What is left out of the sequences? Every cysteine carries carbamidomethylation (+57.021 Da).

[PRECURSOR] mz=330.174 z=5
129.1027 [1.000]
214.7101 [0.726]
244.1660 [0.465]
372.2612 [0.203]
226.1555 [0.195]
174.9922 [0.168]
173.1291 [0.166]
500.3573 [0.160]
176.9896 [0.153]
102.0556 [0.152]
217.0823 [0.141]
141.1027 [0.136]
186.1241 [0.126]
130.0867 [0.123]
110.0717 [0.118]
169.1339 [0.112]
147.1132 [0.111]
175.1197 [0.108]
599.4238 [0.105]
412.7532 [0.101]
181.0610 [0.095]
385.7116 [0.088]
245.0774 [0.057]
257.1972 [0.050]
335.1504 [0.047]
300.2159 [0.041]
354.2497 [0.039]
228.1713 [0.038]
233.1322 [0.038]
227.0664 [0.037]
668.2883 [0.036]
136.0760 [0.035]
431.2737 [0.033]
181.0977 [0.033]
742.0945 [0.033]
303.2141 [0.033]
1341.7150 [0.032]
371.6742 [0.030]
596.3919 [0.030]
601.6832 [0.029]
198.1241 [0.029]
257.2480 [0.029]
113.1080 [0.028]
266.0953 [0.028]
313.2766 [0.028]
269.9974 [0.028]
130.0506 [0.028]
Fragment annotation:
| m/z | ion |
|---|---|
| 147.1132 | y1 +K |
| 244.1660 | y2 +P |
| 372.2612 | y3 +K |
| 500.3573 | y4 +K |
| 599.4238 | y5 +V |
| 300.2159 | y5++ |
| 129.1027 | y1-H2O |
| 130.0867 | y1-NH3 |
| 226.1555 | y2-H2O |
| 354.2497 | y3-H2O |
| 412.7532 | y7-H2O++ |
| 233.1322 | a2 |
| 102.0556 | immonium E |
Interpretation: M[Oxidation]LGKDEDENVKKPK (probable)
Formula: C69H119N19O25S
Calculated monoisotopic mass: 1645.8345 Da
Bond coverage: 5 of 13
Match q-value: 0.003
Source protein: Nucleolar protein 14 (NOP14, P78316)
Protein positions: 297-310
Order not fixed by the main ion series: M1-N9

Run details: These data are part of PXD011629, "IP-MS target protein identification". The enzyme used for digestion was trypsin. Precursors were fragmented using HCD.